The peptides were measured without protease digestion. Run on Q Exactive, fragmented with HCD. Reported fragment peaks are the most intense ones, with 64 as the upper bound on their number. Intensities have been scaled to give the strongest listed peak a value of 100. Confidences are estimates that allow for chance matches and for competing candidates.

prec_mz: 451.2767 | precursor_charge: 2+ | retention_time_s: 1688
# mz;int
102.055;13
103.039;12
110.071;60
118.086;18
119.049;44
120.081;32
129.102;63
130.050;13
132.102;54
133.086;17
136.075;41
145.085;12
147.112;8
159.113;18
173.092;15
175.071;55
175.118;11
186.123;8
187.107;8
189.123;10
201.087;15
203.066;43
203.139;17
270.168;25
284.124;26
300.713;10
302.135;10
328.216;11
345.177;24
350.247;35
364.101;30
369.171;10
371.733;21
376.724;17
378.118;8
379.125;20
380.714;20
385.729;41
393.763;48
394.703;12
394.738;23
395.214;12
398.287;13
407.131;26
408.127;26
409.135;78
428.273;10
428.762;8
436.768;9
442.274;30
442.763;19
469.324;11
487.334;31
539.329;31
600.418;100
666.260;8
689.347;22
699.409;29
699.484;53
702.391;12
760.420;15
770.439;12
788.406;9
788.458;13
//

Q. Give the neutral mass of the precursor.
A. First m/z − 1.00728, then × 2: 900.539 Da.

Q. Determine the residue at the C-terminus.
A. Leucine or isoleucine, i.e. L/I.

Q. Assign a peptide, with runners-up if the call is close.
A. DSVLRKAL
ID confidence: 99%

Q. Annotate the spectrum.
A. 132.102 (y_1), 159.113 (internal-SV-28), 175.071 (a_2), 187.107 (internal-SV), 203.066 (b_2), 203.139 (y_2), 284.124 (b_3-18), 300.713 (y_5^2), 302.135 (b_3), 350.247 (y_6^2), 376.724 (b_7-18^2), 385.729 (b_7^2), 393.763 (y_7^2), 398.287 (internal-LRK), 442.274 (parent-18^2), 442.763 (parent-17^2), 469.324 (y_4-18), 487.334 (y_4), 600.418 (y_5), 699.409 (b_6), 699.484 (y_6)

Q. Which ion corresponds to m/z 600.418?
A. m/z 600.418 represents y_5, namely the last 5 residues (LRKAL), charge 1+.

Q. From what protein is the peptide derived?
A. Ubiquitin thioesterase ZRANB1 (ZRANB1, Q9UGI0), residues 459 to 466.